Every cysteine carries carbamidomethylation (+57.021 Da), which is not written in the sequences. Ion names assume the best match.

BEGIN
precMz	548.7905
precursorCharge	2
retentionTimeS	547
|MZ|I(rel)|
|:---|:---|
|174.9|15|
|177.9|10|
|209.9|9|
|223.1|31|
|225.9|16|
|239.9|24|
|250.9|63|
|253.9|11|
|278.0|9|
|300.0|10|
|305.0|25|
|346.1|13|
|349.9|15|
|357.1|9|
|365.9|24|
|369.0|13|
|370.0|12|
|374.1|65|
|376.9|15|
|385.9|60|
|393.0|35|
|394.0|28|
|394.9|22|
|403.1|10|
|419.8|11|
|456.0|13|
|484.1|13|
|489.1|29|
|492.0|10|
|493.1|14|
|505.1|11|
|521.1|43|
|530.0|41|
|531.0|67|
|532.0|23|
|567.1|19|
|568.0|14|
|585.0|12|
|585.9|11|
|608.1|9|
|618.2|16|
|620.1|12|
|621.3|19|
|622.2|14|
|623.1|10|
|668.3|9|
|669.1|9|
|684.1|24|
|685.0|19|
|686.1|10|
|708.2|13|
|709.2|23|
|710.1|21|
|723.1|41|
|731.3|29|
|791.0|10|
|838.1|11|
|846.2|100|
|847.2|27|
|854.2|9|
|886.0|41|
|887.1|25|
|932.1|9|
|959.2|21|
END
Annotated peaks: 174.9: y1, 223.1: a2, 250.9: b2, 357.1: y3-17 or y6-18(2+), 365.9: b3, 374.1: y3, 489.1: y4, 608.1: b5, 618.2: y5, 723.1: b6, 731.3: y6, 846.2: y7, 847.2: y7 isotope, 959.2: y8
Putative peptide: HLDIEDKAR
Estimated confidence: confident, 99%
Elemental formula: C46H77N15O16
Calculated monoisotopic mass: 1095.5673 Da
Precursor error: -0.8 ppm
Matched intensity: 34%
Backbone bonds with an ion: 7 of 8
Protein: Coiled-coil-helix-coiled-coil-helix domain containing 3 (Chchd3, D3Z0L4)
Position in protein: 122-130
Taxon: Mus musculus
Neutral mass: 1095.566 Da
Residues whose order the peaks leave open: K7-A8

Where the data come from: Biological source: Mus musculus. Protein cleavage by trypsin. The instrument used was LTQ Orbitrap Velos. Low-resolution MS/MS; allow 0.5 m/z on fragment masses.